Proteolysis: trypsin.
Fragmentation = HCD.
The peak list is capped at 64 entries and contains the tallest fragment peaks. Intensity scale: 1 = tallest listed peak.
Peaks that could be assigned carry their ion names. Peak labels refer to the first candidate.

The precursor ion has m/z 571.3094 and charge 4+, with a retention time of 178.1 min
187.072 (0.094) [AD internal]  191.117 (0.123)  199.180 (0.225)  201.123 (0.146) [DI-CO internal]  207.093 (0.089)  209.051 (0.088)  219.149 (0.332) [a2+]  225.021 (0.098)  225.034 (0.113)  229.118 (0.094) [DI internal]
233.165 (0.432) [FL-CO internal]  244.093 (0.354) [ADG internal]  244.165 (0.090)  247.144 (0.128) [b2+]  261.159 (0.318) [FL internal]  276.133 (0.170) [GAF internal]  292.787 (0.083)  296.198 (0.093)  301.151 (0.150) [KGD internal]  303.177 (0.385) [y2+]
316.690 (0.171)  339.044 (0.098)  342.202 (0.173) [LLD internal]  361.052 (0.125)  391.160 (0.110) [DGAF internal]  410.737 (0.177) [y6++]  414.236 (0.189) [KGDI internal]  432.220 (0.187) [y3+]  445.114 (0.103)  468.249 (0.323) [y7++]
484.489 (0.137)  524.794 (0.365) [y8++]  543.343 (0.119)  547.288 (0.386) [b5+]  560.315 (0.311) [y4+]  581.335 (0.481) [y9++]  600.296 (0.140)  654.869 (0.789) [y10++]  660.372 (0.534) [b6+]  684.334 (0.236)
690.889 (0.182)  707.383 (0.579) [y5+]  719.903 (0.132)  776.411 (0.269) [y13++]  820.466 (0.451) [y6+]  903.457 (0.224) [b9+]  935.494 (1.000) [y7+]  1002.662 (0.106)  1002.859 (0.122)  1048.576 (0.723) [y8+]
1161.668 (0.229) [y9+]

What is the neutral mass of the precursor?
Taking the proton mass 1.00728 off the m/z and then multiplying by 4 gives 2281.208 Da.

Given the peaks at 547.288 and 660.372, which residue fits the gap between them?
The residue mass of leucine or isoleucine (L/I) is 113.084, which matches the gap of 113.084.

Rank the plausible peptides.
FVKGDIADGAFLLDLFKEQR
Match probability: 0.99

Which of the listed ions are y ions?
y2, y3, y4, y5, y6, y7, y8, y9, y10 and y13.

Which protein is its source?
dTDP-glucose 4,6-dehydratase (rfbB, Q8KFL8), residues 55 to 74.